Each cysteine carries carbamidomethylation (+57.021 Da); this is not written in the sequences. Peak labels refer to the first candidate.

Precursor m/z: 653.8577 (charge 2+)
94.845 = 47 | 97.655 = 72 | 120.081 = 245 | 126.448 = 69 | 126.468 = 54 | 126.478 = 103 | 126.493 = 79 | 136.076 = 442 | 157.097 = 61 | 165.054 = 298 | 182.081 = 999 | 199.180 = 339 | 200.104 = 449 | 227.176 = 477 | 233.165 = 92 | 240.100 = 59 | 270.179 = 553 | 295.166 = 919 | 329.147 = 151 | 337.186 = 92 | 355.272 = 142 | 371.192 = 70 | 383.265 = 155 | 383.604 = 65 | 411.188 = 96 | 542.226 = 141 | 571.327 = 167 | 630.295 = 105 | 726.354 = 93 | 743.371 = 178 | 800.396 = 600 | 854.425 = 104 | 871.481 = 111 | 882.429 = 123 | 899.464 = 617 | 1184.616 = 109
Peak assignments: y1 (182.081), y2 (295.166), b9 (899.464), b8 (800.396), int(IGV) (270.179), int(IL) (227.176), b2 (200.104), Y immonium (136.076), int(IL-CO) (199.180), b7 (743.371), int(IGVI) (383.265), b3 (329.147), b9-NH3 (882.429), b6 (630.295), b7-NH3 (726.354), int(QEL) (371.192), int(GV) (157.097)
Possible identities:
#1 AQELGMIGVILY (confidence 0.99)
Modifications: none | Calculated monoisotopic mass: 1305.7003 Da | Bond coverage: 8 of 11 | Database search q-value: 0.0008 | Protein: Uncharacterized protein (SMACR_02840, A0A8S8ZV32) | Protein's organism: Sordaria macrospora | Neutral mass: 1305.701 Da | Specificity: one end was not made by the enzyme | Order not shown by the fragments: A1-Q2, L4-M6

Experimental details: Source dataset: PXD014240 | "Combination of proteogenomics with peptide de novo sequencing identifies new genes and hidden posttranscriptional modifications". This one is from Sordaria macrospora. Recorded for this sample: strain: R19027 (wild type); genotype: wild type; genome: PRJNA391581; material: mycelium; time: 7 days; medium: BMM liquid medium; method: trypsin digestion, pH 8. Protease: trypsin.